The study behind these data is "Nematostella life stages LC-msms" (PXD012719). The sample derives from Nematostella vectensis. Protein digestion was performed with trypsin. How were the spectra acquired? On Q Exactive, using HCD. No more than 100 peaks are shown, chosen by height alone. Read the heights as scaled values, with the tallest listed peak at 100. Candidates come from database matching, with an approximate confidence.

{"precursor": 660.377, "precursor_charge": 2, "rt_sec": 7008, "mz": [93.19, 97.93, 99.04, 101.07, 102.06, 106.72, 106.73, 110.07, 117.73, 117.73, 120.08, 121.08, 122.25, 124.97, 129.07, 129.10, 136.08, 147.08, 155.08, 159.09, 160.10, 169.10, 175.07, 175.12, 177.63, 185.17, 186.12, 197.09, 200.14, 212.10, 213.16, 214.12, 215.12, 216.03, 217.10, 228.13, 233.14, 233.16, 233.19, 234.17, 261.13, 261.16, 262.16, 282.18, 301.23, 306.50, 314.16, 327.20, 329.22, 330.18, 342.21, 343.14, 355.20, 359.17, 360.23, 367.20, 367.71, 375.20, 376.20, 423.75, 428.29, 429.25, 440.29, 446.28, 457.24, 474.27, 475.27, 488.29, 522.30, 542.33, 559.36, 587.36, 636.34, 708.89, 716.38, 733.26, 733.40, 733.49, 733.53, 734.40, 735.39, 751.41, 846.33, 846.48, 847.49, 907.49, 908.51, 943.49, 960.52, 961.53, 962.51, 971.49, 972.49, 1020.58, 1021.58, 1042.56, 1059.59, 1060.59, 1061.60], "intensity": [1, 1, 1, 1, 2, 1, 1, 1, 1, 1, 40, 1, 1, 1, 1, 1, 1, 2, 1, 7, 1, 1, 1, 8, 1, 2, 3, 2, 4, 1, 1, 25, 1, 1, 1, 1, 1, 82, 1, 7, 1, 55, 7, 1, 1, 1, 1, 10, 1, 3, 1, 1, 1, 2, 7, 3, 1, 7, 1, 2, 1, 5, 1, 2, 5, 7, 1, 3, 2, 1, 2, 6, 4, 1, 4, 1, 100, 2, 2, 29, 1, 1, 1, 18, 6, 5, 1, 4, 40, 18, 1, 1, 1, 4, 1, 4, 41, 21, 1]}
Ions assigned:
Imm-F	120.08
Imm-F M+1	121.08
y1	175.12
int(IV-CO)	185.17
int(VN-CO)	186.12
int(NL-CO)	200.14
int(PN)	212.10
int(IV)	213.16
int(VN)	214.12
int(VN) M+1	215.12
int(NL)	228.13
a2	233.16
a2 M+1	234.17
b2	261.16
b2 M+1	262.16
int(IVN)	327.20
b3-H2O	342.21
int(PNF)	359.17
b3	360.23
y6++	367.20
y7++	423.75
int(IVNL)	440.29
a4	446.28
b4-NH3	457.24
b4	474.27
b4 M+1	475.27
y4	522.30
a5	559.36
b5	587.36
y5	636.34
y6-NH3	716.38
y6	733.40
y6 M+1	734.40
y7	846.48
y7 M+1	847.49
y8-NH3	943.49
y8	960.52
y8 M+1	961.53
y9-NH3	1042.56
y9	1059.59
y9 M+1	1060.59
y9 M+2	1061.60
Top hit: FIVNLPNFTVR (confidence 99%)
Mods: none
Formula: C63H98N16O15
Theoretical neutral mass: 1318.7398 Da
Backbone bonds with an ion: 7 of 10
Organism: Nematostella vectensis
Order not fixed by the main ion series: F1-I2, F8-V10